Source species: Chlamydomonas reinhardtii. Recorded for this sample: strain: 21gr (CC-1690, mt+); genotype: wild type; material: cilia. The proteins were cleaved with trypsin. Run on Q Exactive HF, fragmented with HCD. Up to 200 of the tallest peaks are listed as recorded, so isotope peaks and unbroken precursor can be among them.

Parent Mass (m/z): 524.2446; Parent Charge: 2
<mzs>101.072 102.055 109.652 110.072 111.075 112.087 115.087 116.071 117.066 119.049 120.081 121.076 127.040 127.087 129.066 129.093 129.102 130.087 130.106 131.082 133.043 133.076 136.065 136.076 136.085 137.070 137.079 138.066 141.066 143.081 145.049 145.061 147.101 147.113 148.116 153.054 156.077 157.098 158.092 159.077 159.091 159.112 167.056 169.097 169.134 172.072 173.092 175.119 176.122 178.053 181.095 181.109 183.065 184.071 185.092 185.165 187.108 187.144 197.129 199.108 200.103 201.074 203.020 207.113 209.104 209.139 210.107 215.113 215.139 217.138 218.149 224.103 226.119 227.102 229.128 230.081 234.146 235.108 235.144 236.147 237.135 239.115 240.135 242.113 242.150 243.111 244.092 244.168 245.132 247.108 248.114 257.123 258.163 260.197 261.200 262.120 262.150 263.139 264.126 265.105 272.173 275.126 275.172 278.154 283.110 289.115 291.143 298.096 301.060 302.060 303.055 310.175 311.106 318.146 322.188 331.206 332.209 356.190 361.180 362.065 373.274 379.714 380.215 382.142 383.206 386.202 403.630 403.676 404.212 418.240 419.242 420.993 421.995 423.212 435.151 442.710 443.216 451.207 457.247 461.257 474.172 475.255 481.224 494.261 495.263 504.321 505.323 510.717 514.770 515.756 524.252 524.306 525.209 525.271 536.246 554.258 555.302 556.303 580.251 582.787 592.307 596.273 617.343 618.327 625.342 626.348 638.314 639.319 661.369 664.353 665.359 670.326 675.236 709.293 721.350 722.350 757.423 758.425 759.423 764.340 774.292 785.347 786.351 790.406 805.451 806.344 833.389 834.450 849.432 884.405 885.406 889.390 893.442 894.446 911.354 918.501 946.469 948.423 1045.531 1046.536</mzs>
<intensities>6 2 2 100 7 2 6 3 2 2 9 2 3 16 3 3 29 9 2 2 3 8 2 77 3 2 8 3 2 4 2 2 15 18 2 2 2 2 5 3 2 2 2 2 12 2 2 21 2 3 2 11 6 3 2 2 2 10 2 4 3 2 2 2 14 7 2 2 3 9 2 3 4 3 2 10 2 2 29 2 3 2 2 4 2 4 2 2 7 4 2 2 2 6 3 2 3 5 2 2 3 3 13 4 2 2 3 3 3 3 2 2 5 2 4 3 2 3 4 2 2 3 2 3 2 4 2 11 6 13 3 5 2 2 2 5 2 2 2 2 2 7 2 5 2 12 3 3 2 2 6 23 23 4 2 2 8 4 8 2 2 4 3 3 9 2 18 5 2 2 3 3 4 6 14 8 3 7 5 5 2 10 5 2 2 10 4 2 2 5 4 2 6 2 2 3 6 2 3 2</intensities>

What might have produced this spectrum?
VYM(ox)YAEGAK
ID confidence: 0.99

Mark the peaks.
ion	m/z
y1	147.113
y2	218.149
y3	275.172
y4	404.212
y5	475.255
y6	638.314
y7	785.347
y8	948.423
b2	263.139
y1-H2O	129.102
y1-NH3	130.087
y4-H2O	386.202
y7-CH4SO	721.350
a2	235.144
int M(ox)YA	382.142
int YM(ox)Y	474.172
imm E	102.055
imm Y	136.076
y1-H2O isotope	130.106
imm Y isotope	137.079
y1 isotope	148.116
a2 isotope	236.147
y6 isotope	639.319
y7-CH4SO isotope	722.350
y7 isotope	786.351

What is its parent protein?
Uncharacterized protein (CHLRE_11g467561v5, A8JF23), residues 122 to 130.

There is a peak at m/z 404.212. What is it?
Identity of m/z 404.212: y4 - the last 4 residues (EGAK), charge 1+.

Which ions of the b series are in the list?
b2.

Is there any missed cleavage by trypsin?
No missed sites.